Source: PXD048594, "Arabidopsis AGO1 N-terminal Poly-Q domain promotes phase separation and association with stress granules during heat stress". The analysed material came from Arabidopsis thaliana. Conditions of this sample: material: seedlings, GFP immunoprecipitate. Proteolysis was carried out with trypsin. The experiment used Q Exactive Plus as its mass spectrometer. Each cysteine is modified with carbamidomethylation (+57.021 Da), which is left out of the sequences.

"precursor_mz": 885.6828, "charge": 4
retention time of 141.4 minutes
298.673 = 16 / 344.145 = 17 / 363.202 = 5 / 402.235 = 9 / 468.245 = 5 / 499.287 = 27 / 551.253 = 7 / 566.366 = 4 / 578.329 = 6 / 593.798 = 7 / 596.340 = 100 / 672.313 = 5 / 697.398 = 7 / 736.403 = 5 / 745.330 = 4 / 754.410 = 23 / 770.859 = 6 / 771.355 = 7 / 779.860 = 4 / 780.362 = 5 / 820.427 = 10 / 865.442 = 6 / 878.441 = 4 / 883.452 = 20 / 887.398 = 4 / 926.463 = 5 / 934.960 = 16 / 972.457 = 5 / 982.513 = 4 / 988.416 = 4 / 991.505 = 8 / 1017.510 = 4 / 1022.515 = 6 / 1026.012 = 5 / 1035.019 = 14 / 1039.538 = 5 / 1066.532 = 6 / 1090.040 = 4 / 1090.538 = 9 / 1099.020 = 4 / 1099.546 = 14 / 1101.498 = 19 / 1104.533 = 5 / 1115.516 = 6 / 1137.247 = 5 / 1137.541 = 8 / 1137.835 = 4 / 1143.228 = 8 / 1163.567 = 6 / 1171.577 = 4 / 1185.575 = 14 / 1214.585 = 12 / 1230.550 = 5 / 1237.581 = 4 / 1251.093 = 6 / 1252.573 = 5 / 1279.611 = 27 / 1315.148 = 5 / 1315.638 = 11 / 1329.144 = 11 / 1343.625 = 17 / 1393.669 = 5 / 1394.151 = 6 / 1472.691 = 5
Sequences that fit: {"IDDMGGRINELEQSINDLRAEMGVEGTPPPASK": "99%"}
Calculated mass: 3538.7032 Da
Bonds covered: 20 of 32
Neutral mass: 3538.702 Da
Annotated peaks: 298.67 [y6^2], 344.15 [b3], 363.20 [int. PPPA], 402.24 [y4], 499.29 [y5], 551.25 [b10^2], 578.33 [y6-H2O], 596.34 [y6], 672.31 [b12^2], 736.40 [y8-H2O], 745.33 [b7], 754.41 [y8], 770.86 [b14-H2O^2], 771.36 [b14-NH3^2], 779.86 [b14^2], 780.36 [b14^2 13C], 820.43 [y16^2], 865.44 [y9-H2O], 883.45 [y9], 934.96 [y18^2], 972.46 [b9], 982.51 [y10], 991.51 [y19^2], 1022.52 [y29^3], 1026.01 [y20-H2O^2], 1035.02 [y20^2], 1039.54 [y11], 1090.04 [y21-H2O^2], 1090.54 [y21-NH3^2], 1101.50 [b10], 1104.53 [y31^3], 1163.57 [y22^2], 1185.58 [b21^2], 1214.59 [b11], 1251.09 [b22^2], 1279.61 [b23^2], 1315.64 [a12], 1329.14 [b24^2], 1343.63 [b12], 1393.67 [b25^2], 1472.69 [b27^2]